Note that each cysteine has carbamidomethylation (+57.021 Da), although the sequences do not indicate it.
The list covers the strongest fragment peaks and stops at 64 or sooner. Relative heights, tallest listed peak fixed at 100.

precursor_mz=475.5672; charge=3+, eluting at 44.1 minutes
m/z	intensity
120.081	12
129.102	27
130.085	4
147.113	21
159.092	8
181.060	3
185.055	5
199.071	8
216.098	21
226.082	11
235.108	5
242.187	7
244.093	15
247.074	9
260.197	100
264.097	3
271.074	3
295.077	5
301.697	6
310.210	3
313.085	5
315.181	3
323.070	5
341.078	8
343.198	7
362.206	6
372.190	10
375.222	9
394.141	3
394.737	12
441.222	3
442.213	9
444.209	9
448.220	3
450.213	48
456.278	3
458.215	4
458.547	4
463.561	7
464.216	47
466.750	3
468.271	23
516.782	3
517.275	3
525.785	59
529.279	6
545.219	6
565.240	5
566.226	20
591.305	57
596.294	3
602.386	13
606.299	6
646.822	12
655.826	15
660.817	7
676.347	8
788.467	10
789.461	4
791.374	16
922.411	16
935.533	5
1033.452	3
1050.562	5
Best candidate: NEMDFWKVDLK (prob. 99%)
PTMs: none
Chemical formula: C65H97N15O19S
Theoretical neutral mass: 1423.6806 Da
Precursor mass error: -0.6 ppm
Bond coverage: 9 of 10
Neutral mass: 1423.680 Da
Fragment matches: immonium F at 120.08, y(1)-H2O+ at 129.10, y(1)-NH3+ at 130.09, y(1)+ at 147.11, immonium W at 159.09, a(2)+ at 216.10, b(2)-H2O+ at 226.08, y(2)-H2O+ at 242.19, b(2)+ at 244.09, internal MD at 247.07, y(2)+ at 260.20, y(5)++ at 301.70, internal WK at 315.18, internal KVD at 343.20, y(3)+ at 375.22, internal MDF at 394.14, y(6)++ at 394.74, y(4)-H2O+ at 456.28, y(7)++ at 468.27, y(8)-H2O++ at 516.78, y(8)-NH3++ at 517.28, y(8)++ at 525.79, internal WKVD at 529.28, y(9)++ at 591.31, y(5)+ at 602.39, y(10)-H2O++ at 646.82, y(10)++ at 655.83, y(6)+ at 788.47, y(7)+ at 935.53, b(8)-NH3+ at 1033.45, y(8)+ at 1050.56

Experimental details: Experimental condition: run type: standard. Fragmentation technique: HCD. The sample consists of synthetic peptides.